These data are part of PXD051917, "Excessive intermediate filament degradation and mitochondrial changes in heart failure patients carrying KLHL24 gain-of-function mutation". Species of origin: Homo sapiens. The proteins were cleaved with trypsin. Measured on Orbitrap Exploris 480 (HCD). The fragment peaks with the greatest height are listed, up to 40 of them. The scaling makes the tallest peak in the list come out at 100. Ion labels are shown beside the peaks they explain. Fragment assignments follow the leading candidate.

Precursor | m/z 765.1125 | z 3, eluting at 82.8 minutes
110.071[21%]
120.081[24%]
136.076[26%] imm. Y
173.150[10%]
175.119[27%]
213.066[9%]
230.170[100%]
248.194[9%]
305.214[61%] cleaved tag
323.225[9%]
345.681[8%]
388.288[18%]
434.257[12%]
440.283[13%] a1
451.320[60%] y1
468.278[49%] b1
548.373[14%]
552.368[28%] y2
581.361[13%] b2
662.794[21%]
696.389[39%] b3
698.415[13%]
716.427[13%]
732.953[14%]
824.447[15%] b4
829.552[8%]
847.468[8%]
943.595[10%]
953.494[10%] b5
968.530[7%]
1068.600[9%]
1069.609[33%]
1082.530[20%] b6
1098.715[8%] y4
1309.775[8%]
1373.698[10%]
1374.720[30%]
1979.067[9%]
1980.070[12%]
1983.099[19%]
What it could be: {"(tmtpro)-YIDQEELNK(tmtpro)TK(tmtpro)": "almost certain, 99%"}
PTMs: a TMTpro tag on the N-terminus, a TMTpro tag on K9 and a TMTpro tag on K11 | Explained intensity: 41% | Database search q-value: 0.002